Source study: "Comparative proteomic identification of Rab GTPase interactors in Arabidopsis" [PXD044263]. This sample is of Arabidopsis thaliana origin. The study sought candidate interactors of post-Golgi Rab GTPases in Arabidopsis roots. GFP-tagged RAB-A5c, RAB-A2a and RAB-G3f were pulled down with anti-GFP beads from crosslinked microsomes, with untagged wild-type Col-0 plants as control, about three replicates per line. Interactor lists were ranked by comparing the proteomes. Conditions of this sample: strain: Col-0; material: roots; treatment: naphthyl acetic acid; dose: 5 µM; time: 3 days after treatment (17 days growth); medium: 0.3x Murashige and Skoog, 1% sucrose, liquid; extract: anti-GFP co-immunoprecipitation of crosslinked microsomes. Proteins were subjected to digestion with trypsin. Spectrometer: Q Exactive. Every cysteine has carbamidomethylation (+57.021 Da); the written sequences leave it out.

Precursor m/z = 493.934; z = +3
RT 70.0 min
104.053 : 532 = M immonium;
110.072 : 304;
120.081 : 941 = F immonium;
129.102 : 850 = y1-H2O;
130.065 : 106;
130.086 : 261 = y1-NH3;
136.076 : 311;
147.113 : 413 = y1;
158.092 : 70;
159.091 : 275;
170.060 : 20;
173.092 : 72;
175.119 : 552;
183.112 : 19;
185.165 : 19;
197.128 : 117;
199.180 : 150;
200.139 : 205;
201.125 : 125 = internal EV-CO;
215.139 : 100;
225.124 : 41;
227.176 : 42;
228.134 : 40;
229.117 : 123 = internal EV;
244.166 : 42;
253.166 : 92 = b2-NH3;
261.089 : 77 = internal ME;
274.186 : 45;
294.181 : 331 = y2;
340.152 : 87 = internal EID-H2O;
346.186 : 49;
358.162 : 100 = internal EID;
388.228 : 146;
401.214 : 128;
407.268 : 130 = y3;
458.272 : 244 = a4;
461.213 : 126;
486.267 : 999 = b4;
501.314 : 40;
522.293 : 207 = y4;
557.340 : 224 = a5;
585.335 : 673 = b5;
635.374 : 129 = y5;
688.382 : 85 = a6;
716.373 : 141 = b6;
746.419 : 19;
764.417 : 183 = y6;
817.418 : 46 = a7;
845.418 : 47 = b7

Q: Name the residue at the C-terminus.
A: It is lysine (K).

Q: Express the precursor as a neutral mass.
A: Neutral mass = 3 × (m/z − 1.00728) = 1478.780 Da.

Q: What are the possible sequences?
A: LRSEVMEIDLFK
ID confidence: 0.99

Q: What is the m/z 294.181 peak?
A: At m/z 294.181 the ion is y2, which denotes the last 2 residues (FK), charge 1+.

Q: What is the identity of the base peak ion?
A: For m/z 486.267, the assignment is b4: the first 4 residues (LRSE), charge 1+.

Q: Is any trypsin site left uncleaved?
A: 1 skipped, after R2.

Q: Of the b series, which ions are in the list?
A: b4, b5, b6 and b7.